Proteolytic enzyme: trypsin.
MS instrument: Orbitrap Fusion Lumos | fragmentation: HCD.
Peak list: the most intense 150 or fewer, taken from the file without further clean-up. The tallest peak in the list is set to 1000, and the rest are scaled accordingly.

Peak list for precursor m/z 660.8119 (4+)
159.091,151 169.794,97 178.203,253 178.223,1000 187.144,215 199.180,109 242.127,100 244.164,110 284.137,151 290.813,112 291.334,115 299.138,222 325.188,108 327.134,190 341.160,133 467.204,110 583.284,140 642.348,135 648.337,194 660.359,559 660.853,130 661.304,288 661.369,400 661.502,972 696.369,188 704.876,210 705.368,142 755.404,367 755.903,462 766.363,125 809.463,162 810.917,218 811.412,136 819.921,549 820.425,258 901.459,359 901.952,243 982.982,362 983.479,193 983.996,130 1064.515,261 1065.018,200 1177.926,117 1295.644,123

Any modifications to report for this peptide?
Yes, specifically a diglycine remnant of ubiquitin on K13.

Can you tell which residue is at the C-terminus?
Lysine, K.

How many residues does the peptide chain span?
It contains 21 residues.

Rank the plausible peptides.
GDGPWYYYETIDK(gg)ELIDHSPK, probability 99%

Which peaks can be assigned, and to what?
244.164 is y_2 | 583.284 is y_5 | 696.369 is y_6 | 809.463 is y_7 | 1295.644 is y_10 | 648.337 is y_10^2 | 704.876 is y_11^2 | 755.404 is y_12^2 | 819.921 is y_13^2 | 901.459 is y_14^2 | 982.982 is y_15^2 | 1064.515 is y_16^2 | 327.134 is b_4 | 810.917 is y_13-H2O^2 | 284.137 is internal-PW | 341.160 is internal-GPW | 159.091 is Imm-W | 755.903 is y_12^2 M+1 | 811.412 is y_13-H2O^2 M+1 | 820.425 is y_13^2 M+1 | 983.479 is y_15^2 M+1 | 1065.018 is y_16^2 M+1

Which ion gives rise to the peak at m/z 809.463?
That's y_7 at m/z 809.463, in other words the last 7 residues (LIDHSPK), charge 1+.

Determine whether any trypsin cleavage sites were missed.
No, none.

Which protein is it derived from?
NADH dehydrogenase [ubiquinone] 1 beta subcomplex subunit 5, mitochondrial (NDUFB5, O43674), residues 164 to 184.